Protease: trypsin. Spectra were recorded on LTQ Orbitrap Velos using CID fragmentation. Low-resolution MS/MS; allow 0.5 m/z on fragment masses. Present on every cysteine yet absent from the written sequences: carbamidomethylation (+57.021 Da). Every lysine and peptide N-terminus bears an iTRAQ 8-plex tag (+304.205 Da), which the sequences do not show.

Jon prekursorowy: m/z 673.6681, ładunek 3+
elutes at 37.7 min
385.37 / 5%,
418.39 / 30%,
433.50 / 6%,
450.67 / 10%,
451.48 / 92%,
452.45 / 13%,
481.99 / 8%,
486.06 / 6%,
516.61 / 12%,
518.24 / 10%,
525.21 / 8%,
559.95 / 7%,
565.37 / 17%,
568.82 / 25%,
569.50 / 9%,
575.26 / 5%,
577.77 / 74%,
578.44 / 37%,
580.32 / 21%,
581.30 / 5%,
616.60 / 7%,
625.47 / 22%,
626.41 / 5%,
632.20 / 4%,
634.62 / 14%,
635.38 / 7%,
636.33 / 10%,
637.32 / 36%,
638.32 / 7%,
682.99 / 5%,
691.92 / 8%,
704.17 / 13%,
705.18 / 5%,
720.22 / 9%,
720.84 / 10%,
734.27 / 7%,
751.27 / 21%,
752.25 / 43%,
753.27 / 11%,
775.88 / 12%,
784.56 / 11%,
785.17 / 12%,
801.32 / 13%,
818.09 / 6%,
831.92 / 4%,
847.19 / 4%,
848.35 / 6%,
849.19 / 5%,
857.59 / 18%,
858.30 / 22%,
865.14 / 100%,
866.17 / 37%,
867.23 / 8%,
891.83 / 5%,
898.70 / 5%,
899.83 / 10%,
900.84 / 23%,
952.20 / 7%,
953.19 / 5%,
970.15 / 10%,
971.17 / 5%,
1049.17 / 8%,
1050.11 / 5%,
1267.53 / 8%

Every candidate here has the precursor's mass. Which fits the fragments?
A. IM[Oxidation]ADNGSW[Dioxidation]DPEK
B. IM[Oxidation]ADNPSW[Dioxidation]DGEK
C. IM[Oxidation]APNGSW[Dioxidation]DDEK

B; IM[Oxidation]ADNPSW[Dioxidation]DGEK. Count the b and y ions that match: 11 for A, 17 for B and 8 for C.

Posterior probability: 90%
Peak annotations: 451.48: y1 | 580.32: y2 | 637.32: y3 | 752.25: y4 | 577.77: y7²⁺ | 801.32: y11²⁺ | 418.39: b1 | 565.37: b2 | 636.33: b3 | 751.27: b4 | 865.14: b5 | 481.99: b6²⁺ | 525.21: b7²⁺ | 1267.53: b8 | 691.92: b9²⁺ | 720.22: b10²⁺ | 785.17: b11²⁺ | 568.82: y7-H2O²⁺ | 848.35: b5-NH3 | 625.47: b8-H2O²⁺ | 775.88: b11-H2O²⁺ | 634.62: y8²⁺ or b8²⁺ | 452.45: y1 M+1 | 581.30: y2 M+1 | 638.32: y3 M+1 | 753.27: y4 M+1 | 866.17: b5 M+1